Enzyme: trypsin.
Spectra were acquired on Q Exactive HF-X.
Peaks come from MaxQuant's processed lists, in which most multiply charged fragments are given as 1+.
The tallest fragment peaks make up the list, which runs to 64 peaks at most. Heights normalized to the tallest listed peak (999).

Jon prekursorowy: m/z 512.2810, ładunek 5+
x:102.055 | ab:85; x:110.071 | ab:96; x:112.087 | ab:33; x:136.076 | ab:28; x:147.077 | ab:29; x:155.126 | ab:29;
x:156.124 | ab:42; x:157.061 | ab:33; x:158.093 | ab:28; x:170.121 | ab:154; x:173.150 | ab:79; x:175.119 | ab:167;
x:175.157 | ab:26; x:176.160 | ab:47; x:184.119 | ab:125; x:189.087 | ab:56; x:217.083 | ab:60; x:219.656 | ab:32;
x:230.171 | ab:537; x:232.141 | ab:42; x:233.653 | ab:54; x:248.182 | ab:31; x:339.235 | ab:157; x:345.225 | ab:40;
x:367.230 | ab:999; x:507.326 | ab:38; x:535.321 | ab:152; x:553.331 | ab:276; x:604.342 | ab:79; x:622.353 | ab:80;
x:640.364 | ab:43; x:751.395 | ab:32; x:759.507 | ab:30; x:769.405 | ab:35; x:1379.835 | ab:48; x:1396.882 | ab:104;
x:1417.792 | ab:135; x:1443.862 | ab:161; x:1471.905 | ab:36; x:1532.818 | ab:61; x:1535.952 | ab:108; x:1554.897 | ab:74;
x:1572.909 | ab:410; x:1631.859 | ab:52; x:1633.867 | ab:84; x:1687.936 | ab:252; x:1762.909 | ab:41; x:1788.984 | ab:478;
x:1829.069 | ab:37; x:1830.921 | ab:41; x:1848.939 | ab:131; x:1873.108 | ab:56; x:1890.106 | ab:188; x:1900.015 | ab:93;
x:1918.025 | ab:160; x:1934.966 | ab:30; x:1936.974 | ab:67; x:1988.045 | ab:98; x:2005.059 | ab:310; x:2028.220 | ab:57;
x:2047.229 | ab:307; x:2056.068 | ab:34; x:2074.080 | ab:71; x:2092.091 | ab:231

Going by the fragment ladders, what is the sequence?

Neutral precursor mass: 2556.369 Da, from m/z 512.2810 at charge 5+.

The y-ion series, read from the C-terminus, with a start of 19.018 (water plus a proton):
y1 175.119: +156.101 = R
y2 232.141: +57.022 = G
y3 345.225: +113.084 = L/I
y? 1443.862: +1098.637 = a gap of unknown composition
y? 1572.909: +129.047 = E
y? 1687.936: +115.027 = D
y? 1788.984: +101.048 = T
y? 1918.025: +129.041 = E
y? 2005.059: +87.034 = S
y? 2092.091: +87.032 = S
From: last y ion; to: whole peptide (MH+); difference: 465.28 = a gap, perhaps H + V, after taking off the terminal +229.16

Series: b; read from: N-terminus; start: a proton (1.007):
b1 367.230: +366.223 = H with the terminal +229.16
b3 553.331: +186.101 = a gap, perhaps S + V
b4 640.364: +87.033 = S
b5 769.405: +129.041 = E

The complement of y 2092.091 lies 99.06 from b 367.230: V

These singly charged ions give only part of the sequence: (+229.16)-HVSSETDE<gap 1098.637>LGR. Each L may be isoleucine.

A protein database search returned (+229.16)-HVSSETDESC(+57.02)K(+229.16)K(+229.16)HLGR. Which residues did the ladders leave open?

1098.637 Da is SC(+57.02)K(+229.16)K(+229.16)H, whose residues add up to 1098.637.
The peptide's calculated mass is 2556.369 Da.

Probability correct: 99%
Marked peaks: 102.055 immonium E | 110.071 immonium H | 112.087 immonium R-NH3 | 158.093 y1-NH3 | 175.119 y1 | 184.119 b1++ | 189.087 int. SE-CO | 217.083 int. SE | 230.171 intact tag | 232.141 y2 | 233.653 b2++ | 339.235 a1 | 345.225 y3 | 367.230 b1 | 535.321 b3-H2O | 553.331 b3 | 622.353 b4-H2O | 640.364 b4 | 751.395 b5-H2O | 769.405 b5 | 1443.862 y8 | 1554.897 y9-H2O | 1572.909 y9 | 1687.936 y10 | 1788.984 y11 | 1900.015 y12-H2O | 1918.025 y12 | 1988.045 y13-NH3 | 2005.059 y13 | 2074.080 y14-H2O | 2092.091 y14